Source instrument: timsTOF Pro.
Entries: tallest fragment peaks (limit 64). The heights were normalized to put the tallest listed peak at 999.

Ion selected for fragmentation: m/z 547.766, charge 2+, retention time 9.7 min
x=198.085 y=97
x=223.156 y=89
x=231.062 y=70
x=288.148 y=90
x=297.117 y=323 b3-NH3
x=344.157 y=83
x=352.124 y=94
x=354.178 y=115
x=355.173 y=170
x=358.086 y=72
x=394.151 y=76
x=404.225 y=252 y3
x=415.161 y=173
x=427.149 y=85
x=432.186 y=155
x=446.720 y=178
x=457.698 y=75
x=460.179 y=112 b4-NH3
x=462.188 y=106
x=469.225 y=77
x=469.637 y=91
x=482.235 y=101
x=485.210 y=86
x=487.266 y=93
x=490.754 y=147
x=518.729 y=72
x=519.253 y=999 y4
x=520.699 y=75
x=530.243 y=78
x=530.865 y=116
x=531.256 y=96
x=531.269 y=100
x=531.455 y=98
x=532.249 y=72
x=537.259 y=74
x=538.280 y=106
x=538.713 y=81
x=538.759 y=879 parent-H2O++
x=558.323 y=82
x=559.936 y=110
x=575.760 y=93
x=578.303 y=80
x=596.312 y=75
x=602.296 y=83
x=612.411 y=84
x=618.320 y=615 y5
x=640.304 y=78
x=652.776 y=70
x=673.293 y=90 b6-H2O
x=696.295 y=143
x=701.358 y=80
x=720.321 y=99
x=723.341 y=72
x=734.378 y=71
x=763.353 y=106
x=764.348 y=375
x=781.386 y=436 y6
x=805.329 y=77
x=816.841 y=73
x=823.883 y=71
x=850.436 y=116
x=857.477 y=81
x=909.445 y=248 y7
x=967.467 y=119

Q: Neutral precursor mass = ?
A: M = (m/z − 1.00728) × 2 = 1093.517 Da.

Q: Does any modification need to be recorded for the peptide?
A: No, nothing to report.

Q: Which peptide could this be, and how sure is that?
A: QGQYVDQTR
Confidence in the match: 0.99

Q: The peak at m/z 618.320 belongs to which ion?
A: The signal at m/z 618.320 is annotated y5: the last 5 residues (VDQTR), charge 1+.